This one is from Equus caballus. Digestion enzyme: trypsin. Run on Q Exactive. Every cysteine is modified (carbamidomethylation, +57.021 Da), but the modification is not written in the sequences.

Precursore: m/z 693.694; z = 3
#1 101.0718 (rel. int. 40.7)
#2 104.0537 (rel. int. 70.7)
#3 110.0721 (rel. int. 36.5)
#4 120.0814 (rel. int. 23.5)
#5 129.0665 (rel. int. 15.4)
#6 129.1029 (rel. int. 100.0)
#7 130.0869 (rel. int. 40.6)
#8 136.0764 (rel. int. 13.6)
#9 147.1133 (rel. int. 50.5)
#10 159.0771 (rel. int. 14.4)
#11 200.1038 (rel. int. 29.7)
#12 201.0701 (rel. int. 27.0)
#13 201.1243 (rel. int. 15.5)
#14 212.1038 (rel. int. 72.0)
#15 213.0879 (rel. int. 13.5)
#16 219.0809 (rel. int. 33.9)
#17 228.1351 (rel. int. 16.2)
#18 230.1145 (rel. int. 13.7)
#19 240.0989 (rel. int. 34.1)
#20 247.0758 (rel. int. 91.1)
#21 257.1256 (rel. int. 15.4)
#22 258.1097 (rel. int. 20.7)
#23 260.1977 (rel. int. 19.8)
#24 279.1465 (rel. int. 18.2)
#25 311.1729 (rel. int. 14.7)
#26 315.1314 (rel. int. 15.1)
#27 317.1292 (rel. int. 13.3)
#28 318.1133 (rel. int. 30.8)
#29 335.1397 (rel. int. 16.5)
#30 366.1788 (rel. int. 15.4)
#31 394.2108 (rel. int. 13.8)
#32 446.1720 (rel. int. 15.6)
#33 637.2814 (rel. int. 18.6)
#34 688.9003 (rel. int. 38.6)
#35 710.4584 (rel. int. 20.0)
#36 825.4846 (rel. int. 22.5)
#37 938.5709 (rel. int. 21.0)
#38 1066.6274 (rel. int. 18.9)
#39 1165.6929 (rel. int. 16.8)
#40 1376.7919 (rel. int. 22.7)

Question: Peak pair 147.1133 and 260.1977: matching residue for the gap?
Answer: The observed gap, 113.0844, agrees with the residue mass of leucine or isoleucine (L/I), 113.0841.

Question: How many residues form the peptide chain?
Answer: Its length is 18 residues.

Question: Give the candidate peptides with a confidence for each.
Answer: MDAQQEPNVQLDHLSLLK (very strong, 99%)

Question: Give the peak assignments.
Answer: 101.07 (imm. Q) | 104.05 (imm. M) | 110.07 (imm. H) | 129.10 (y(1)-H2O) | 130.09 (y(1)-NH3) | 147.11 (y(1)) | 200.10 (internal-AQ) | 201.12 (internal-LS) | 212.10 (internal-PN) | 219.08 (a(2)) | 228.14 (internal-VQ) | 230.11 (internal-QE-CO) | 240.10 (internal-QE-H2O) | 247.08 (b(2)) | 257.13 (internal-QQ) | 258.11 (internal-QE) | 260.20 (y(2)) | 311.17 (internal-PNV) | 315.13 (internal-DAQ) | 318.11 (b(3)) | 366.18 (internal-LDH) | 446.17 (b(4)) | 688.90 (y(12)^2+) | 710.46 (y(6)) | 825.48 (y(7)) | 938.57 (y(8)) | 1066.63 (y(9)) | 1165.69 (y(10)) | 1376.79 (y(12))

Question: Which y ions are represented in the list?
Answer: y1, y2, y6, y7, y8, y9, y10 and y12.

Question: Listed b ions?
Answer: b2, b3 and b4.

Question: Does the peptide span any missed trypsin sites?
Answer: No site was missed.